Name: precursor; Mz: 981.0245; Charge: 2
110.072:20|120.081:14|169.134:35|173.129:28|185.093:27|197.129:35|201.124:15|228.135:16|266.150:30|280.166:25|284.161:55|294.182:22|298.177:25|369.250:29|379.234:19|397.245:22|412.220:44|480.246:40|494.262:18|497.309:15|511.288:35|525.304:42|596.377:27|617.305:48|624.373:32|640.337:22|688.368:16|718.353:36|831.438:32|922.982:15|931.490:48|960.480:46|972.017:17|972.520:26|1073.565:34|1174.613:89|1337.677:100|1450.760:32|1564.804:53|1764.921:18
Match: VPSINLYTIELTHGEFK, high
Mods: none; Formula: C91H141N21O27; Calculated mass: 1960.0306 Da; Backbone bonds with an ion: 14 of 16; Organism: Homo sapiens; Residues whose order the peaks leave open: G14-E15, F16-K17
Fragment ions: {"110.072": "imm. H", "120.081": "imm. F", "169.134": "a2", "173.129": "internal SI-CO", "185.093": "internal PS", "197.129": "b2", "201.124": "internal SI", "228.135": "internal IN", "266.150": "b3-H2O", "280.166": "internal PSI-H2O", "284.161": "b3", "294.182": "y2", "298.177": "internal PSI", "369.250": "a4", "379.234": "b4-H2O", "397.245": "b4", "412.220": "internal PSIN", "480.246": "y4", "494.262": "b5-NH3", "511.288": "b5", "525.304": "internal PSINL", "596.377": "a6", "617.305": "y5", "624.373": "b6", "688.368": "internal PSINLY", "718.353": "y6", "831.438": "y7", "922.982": "y16-NH3 2+", "931.490": "y16 2+", "960.480": "y8", "972.017": "prec-H2O 2+", "972.520": "prec-NH3 2+", "1073.565": "y9", "1174.613": "y10", "1337.677": "y11", "1450.760": "y12", "1564.804": "y13", "1764.921": "y15"}

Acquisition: The sample was sourced from Homo sapiens. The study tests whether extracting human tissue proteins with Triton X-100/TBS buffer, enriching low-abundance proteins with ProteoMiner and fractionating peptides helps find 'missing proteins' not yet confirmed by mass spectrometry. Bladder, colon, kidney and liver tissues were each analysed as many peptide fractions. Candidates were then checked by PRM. The sample: material: bladder tissue; method: LC-MS/MS, Q Exactive HF. Proteolytic enzyme: trypsin. Peptides were fragmented with HCD.